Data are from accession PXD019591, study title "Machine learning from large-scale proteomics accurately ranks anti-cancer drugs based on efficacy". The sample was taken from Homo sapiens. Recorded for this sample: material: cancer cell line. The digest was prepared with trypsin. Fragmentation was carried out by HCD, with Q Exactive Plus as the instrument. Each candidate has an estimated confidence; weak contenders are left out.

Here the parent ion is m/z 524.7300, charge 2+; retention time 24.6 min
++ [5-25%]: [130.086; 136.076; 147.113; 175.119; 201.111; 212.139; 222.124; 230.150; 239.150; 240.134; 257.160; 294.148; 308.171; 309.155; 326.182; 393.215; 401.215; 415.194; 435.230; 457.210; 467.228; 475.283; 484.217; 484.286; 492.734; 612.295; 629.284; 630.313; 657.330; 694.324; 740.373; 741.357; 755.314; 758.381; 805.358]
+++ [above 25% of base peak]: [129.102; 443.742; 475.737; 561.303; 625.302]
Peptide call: KQS(ph)PAYM(ox)K
Probability: 99%
Alternative assignments: none in contention
Mods: phosphorylation on S3 and oxidation on M7; Mass error: -0.6 ppm; Residues the ladder does not order: K1-Q2, P4-A5
Ions assigned: 147.113 = y1 +K; 294.148 = y2 +M(ox); 457.210 = y3 +Y; 625.302 = y5 +PA; 257.160 = b2 +KQ; 755.314 = b6; 129.102 = y1-H2O; 130.086 = y1-NH3; 230.150 = y2-CH4SO; 393.215 = y3-CH4SO; 561.303 = y5-CH4SO; 694.324 = y6-H3PO4; 239.150 = b2-H2O; 240.134 = b2-NH3; 326.182 = b3-H3PO4; 657.330 = b6-H3PO4; 475.737 = precursor-H3PO4 2+; 492.734 = precursor-CH4SO 2+; 136.076 = Imm-Y